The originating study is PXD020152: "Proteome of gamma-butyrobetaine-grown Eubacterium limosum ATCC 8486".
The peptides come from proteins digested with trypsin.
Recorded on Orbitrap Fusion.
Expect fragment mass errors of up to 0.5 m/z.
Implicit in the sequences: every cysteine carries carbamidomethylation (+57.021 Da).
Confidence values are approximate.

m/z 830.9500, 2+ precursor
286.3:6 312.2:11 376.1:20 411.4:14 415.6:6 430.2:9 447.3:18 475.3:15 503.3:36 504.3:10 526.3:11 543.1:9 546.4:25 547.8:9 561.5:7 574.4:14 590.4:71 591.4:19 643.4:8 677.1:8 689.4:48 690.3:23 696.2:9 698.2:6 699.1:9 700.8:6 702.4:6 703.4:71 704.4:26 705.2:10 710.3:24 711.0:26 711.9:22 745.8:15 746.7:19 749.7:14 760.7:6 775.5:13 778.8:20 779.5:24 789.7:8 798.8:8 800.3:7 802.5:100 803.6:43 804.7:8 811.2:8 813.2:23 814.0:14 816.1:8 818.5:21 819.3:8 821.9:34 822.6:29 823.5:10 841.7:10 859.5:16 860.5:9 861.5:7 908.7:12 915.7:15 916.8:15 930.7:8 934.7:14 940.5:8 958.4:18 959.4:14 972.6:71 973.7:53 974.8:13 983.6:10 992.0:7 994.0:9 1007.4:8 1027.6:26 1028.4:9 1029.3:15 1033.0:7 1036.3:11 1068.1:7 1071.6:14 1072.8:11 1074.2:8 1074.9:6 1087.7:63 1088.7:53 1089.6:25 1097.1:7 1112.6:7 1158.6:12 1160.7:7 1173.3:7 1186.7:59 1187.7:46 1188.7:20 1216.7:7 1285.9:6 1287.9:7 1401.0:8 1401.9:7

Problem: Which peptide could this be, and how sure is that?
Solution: YPDVVDGIVLSGGLTR, probability 99%

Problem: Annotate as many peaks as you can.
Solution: 802.5 y8; 703.4 y7; 972.6 y10; 590.4 y6; 1087.7 y11; 1186.7 y12; 1088.7 y11 13C; 973.7 y10 13C; 689.4 b6; 1187.7 y12 13C; 803.6 y8 13C; 503.3 y5; 821.9 precursor-H2O++; 704.4 y7 13C; 690.3 b6 13C; 376.1 b3; 591.4 y6 13C; 958.4 b9; 447.3 a4; 859.5 b8; 915.7 y9; 475.3 b4; 574.4 b5; 749.7 y15++; 1071.6 b10; 959.4 b9 13C; 1158.6 b11; 1072.8 b10 13C; 504.3 y5 13C; 860.5 b8 13C; 940.5 b9-H2O; 643.4 y13++; 1285.9 y13

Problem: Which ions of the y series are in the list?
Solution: y5, y6, y7, y8, y9, y10, y11, y12, y13 and y15.

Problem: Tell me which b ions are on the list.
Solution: b3, b4, b5, b6, b8, b9, b10 and b11.